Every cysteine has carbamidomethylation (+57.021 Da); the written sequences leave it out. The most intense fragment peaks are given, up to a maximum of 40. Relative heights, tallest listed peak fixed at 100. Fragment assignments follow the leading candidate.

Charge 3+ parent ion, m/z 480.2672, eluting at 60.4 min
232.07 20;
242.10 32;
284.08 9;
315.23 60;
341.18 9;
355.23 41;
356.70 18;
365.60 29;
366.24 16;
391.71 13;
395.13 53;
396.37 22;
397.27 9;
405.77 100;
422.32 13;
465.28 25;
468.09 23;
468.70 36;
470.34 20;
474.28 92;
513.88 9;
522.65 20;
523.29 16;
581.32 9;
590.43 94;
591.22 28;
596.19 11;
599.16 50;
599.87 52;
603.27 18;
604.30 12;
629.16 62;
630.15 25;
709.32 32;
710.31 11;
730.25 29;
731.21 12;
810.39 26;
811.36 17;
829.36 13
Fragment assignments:
581.32 → y4
709.32 → y5 +K
355.23 → y5++
810.39 → y6 +T
405.77 → y6++
522.65 → y8++ +SF
395.13 → b4
629.16 → b6 +SF
315.23 → b6++
730.25 → b7 +T
365.60 → b7++
470.34 → y7-H2O++
513.88 → y8-H2O++
356.70 → b7-H2O++
474.28 → prec-H2O+++
630.15 → b6 13C
710.31 → y5 13C
731.21 → b7 13C
811.36 → y6 13C
Sequence: (-17.03)-QVIASFTKMFKR, 0.90
Molecular formula: C67H107N17O16S | Calculated monoisotopic mass: 1437.7802 Da | Share of listed intensity explained: 56% | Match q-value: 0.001 | Neutral mass: 1437.780 Da

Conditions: Cleaved with trypsin. Note that fragmentation was by CID. The fragment scans are low resolution (about ±0.5 m/z).